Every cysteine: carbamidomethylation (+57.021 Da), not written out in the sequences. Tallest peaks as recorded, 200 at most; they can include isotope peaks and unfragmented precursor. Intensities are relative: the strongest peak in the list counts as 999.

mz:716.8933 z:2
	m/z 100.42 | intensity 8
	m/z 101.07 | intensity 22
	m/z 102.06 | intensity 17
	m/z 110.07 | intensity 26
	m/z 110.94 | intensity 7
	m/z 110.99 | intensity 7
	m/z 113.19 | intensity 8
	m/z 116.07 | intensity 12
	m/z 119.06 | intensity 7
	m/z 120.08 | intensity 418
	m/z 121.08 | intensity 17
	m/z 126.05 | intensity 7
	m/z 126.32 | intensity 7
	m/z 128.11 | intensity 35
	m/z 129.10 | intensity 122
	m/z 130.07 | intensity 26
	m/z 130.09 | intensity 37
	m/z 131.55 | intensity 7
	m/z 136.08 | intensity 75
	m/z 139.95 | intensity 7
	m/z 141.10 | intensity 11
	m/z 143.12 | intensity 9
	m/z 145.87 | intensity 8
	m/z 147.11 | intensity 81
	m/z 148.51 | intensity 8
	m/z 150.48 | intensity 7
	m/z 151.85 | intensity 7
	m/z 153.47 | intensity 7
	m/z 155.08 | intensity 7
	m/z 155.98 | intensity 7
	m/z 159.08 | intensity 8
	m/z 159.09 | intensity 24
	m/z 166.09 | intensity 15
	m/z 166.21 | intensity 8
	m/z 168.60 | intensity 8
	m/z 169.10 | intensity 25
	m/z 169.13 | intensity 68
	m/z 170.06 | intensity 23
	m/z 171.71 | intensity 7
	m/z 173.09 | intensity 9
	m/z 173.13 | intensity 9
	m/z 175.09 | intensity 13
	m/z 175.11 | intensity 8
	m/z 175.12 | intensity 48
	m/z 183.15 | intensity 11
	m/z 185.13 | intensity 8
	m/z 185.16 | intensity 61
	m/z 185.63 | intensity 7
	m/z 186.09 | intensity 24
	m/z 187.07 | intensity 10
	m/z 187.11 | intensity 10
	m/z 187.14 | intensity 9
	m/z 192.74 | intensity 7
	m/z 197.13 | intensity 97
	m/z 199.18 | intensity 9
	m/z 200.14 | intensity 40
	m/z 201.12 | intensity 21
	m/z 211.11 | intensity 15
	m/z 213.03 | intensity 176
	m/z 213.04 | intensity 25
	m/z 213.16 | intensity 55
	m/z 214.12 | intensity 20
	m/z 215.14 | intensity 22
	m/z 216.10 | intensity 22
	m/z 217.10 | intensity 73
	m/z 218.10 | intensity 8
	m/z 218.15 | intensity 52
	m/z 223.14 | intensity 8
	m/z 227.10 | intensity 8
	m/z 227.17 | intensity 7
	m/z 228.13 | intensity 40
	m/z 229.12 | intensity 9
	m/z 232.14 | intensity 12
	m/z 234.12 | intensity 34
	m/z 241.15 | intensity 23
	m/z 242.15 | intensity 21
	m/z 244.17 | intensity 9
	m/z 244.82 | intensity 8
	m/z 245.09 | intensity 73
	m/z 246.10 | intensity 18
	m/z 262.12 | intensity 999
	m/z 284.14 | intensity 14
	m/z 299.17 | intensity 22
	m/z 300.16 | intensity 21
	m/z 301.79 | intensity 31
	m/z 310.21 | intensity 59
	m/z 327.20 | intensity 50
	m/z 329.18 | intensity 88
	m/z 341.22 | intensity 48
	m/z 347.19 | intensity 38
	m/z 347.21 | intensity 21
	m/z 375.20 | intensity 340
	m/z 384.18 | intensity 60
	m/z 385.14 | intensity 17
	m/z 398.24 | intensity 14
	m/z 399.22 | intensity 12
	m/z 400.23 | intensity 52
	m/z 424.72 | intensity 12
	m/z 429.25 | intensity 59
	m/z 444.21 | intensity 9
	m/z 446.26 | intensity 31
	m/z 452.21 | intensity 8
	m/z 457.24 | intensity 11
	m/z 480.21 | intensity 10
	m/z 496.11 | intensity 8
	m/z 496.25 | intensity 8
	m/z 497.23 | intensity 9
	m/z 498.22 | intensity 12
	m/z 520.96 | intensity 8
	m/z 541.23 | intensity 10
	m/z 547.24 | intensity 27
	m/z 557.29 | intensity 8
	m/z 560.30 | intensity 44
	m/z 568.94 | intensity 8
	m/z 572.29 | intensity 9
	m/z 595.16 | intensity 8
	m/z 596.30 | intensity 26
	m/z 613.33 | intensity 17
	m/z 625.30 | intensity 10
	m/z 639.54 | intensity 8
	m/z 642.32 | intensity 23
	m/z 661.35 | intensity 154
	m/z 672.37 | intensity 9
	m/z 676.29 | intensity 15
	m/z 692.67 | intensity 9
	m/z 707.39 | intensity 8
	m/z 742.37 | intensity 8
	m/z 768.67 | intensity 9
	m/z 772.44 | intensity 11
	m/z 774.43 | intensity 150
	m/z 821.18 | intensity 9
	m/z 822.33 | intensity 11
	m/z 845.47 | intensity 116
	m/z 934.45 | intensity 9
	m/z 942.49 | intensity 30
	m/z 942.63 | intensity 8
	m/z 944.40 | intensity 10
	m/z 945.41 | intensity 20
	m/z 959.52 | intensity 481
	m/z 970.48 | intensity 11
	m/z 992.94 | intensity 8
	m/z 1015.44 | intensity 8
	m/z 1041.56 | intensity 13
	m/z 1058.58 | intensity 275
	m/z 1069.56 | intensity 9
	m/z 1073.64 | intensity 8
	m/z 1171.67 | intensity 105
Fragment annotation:
- 102.06: immonium E
- 120.08: immonium F
- 121.08: immonium F M+1
- 129.10: y1-H2O
- 130.09: y1-NH3
- 147.11: y1
- 185.13: int. AL
- 185.16: int. LV-CO
- 186.09: int. NA
- 187.14: int. LT-CO
- 197.13: int. LT-H2O
- 200.14: y2-H2O
- 201.12: y2-NH3
- 211.11: int. VE-H2O
- 213.16: int. LV
- 214.12: int. VN
- 215.14: int. LT
- 216.10: int. TN
- 218.15: y2
- 228.13: int. NL
- 229.12: int. VE
- 234.12: a2
- 245.09: b2-NH3
- 246.10: b2-NH3 M+1
- 262.12: b2
- 299.17: int. NAL
- 300.16: int. VEA
- 327.20: int. NLV
- 329.18: y3-H2O
- 347.19: y3
- 347.21: a3
- 375.20: b3
- 398.24: int. LVNA
- 444.21: int. TNVE
- 446.26: y4
- 457.24: b4-NH3
- 560.30: y5
- 642.32: b6-NH3
- 661.35: y6
- 772.44: b7
- 774.43: y7
- 845.47: y8
- 942.49: y9-NH3
- 959.52: y9
- 1041.56: y10-NH3
- 1058.58: y10
- 1069.56: b10-NH3
- 1171.67: y11
Peptide candidates:
1) FNLVNALTNVEAK [very strong]
Mods: none
Elemental formula: C64H105N17O20
Calculated monoisotopic mass: 1431.7722 Da
Precursor mass error: -0.1 ppm
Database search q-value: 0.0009
Order not fixed by the main ion series: F1-N2

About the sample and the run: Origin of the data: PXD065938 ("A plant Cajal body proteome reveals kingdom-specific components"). The biological material was derived from Nicotiana benthamiana. Enzyme: trypsin. Fragments with a clear isotope pattern were recalculated as singly charged ions.